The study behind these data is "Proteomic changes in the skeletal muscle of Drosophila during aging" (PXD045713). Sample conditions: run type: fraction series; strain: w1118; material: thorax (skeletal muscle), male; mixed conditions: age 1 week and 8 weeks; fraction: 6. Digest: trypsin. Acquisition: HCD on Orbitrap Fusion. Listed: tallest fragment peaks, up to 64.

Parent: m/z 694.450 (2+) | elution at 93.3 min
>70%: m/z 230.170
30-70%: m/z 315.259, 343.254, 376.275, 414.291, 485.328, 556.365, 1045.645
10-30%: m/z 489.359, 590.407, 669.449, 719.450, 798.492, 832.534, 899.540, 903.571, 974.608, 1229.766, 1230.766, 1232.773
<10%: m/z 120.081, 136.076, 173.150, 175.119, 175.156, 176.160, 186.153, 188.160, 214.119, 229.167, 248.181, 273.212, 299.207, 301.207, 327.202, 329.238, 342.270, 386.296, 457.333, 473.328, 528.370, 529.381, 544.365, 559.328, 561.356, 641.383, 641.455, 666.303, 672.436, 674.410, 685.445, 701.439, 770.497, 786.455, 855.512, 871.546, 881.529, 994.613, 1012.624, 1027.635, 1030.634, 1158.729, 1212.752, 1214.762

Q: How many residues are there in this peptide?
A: The peptide has 9 residues.

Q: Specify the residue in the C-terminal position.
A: It is lysine (K).

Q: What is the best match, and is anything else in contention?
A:
1. (tmt)-IAAAIETLK(tmt)	99%

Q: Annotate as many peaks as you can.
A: internal AAA = 214.119, whole tag = 230.170, a1 = 315.259, internal AAAI = 327.202, b1 = 343.254, y1 = 376.275, a2 = 386.296, b2 = 414.291, a3 = 457.333, b3 = 485.328, y2 = 489.359, a4 = 528.370, b4 = 556.365, y3 = 590.407, a5 = 641.455, b5 = 669.449, p-H2O++ = 685.445, y4-H2O = 701.439, y4 = 719.450, a6 = 770.497, b6 = 798.492, y5 = 832.534, a7 = 871.546, b7-H2O = 881.529, b7 = 899.540, y6 = 903.571, y7 = 974.608, b8-H2O = 994.613, b8 = 1012.624, y8-H2O = 1027.635, y8 = 1045.645

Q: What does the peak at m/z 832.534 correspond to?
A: m/z 832.534 is due to y5, that is, the last 5 residues (IETLK), charge 1+.

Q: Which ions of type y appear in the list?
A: y1, y2, y3, y4, y5, y6, y7 and y8.